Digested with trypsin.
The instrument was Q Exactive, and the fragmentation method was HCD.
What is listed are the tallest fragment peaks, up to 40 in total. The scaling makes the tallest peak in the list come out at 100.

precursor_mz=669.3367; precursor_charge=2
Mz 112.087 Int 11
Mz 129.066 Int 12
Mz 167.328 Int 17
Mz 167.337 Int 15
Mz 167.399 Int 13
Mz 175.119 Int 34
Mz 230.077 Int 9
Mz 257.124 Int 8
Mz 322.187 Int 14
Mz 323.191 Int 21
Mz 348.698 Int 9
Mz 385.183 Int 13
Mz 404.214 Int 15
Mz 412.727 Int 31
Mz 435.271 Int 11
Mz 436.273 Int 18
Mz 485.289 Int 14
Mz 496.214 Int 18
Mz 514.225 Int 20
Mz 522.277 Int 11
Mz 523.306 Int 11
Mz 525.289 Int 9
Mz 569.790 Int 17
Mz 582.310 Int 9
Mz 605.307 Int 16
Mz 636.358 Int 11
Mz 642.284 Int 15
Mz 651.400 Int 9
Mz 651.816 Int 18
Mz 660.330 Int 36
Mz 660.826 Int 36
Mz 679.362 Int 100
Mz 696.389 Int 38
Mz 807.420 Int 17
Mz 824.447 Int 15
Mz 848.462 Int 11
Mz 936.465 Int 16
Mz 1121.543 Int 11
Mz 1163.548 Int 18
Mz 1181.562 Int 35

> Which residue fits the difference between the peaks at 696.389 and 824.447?
The gap equals 128.058 and corresponds to glutamine (Q), which has a residue mass of 128.059.

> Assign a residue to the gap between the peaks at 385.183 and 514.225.
A difference of 129.042 is observed; it matches glutamate (E), residue mass 129.043.

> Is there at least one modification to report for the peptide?
No, none.

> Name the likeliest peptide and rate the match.
1) GAAGGAEQPGPGGRR: very high, 99%

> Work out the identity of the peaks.
y7-NH3 (679.362), y7 (696.389), p-NH3^2 (660.826), p-H2O^2 (660.330), y1 (175.119), y8^2 (412.727), b7 (514.225), b7-H2O (496.214), b14 (1163.548), y8-NH3 (807.420), y12^2 (569.790), y13^2 (605.307), y9-NH3 (936.465), y8-NH3^2 (404.214), b8 (642.284), y8 (824.447), b6 (385.183), b2 (129.066), internal-PGPGGR (522.277), immonium R-NH3 (112.087), y12-NH3 (1121.543), y5-NH3 (525.289), y7^2 (348.698), y6-NH3 (582.310), b4 (257.124)

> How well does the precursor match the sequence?
The expected m/z is 669.3371, making the error -0.6 ppm.